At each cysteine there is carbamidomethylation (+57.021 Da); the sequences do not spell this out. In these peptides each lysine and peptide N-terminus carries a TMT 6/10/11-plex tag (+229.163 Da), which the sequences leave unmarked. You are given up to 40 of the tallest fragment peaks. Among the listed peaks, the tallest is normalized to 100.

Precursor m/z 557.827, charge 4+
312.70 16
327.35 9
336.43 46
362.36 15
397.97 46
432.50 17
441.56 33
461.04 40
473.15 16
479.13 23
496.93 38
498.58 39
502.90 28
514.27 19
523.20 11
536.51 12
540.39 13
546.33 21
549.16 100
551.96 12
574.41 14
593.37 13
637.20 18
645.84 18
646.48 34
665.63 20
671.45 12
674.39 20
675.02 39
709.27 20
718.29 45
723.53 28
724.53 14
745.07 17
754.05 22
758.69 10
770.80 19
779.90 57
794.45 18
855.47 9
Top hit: LSPPVASGGIPHQSPPTK
Conf.: good
Not ruled out: n/a
Mods: only the fixed ones; Formula: C95[13C]8H168N24[15N]2O28; Monoisotopic mass: 2227.2730 Da; Cleavages seen: 7 of 17; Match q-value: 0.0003; Protein match: Msx2-interacting protein (SPEN, Q96T58); Location: 2480-2497; Order taken from the database: L1-V5, I10-S14, P16-K18
Marked peaks:
312.70 16 unassigned
327.35 9 unassigned
336.43 46 y4²⁺
362.36 15 unassigned
397.97 46 unassigned
432.50 17 unassigned
441.56 33 unassigned
461.04 40 unassigned
473.15 16 unassigned
479.13 23 y12³⁺
496.93 38 unassigned
498.58 39 b9²⁺
502.90 28 y13³⁺
514.27 19 unassigned
523.20 11 unassigned
536.51 12 unassigned
540.39 13 unassigned
546.33 21 unassigned
549.16 100 unassigned
551.96 12 unassigned
574.41 14 y3
593.37 13 unassigned
637.20 18 unassigned
645.84 18 y10²⁺
646.48 34 unassigned
665.63 20 unassigned
671.45 12 y4
674.39 20 y11²⁺
675.02 39 unassigned
709.27 20 unassigned
718.29 45 y12²⁺
723.53 28 b5
724.53 14 b5 isotope
745.07 17 unassigned
754.05 22 unassigned
758.69 10 unassigned
770.80 19 unassigned
779.90 57 b14²⁺
794.45 18 b6
855.47 9 unassigned

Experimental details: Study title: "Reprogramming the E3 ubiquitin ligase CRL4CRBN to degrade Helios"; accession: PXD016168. The analysed material came from Homo sapiens. Conditions of this sample: run type: fraction series; strain: Jurkat; material: cells; health: T-cell acute lymphoblastic leukemia cell line; time: 4 hours; tmt channels: vehicle (DMSO) x3, ALV1 1 µM, ALV2 1 µM; fraction: 10. Enzyme used for proteolysis: trypsin. Data were collected with CID fragmentation on Orbitrap Fusion Lumos. Fragment masses are of low resolution, good to about 0.5 m/z.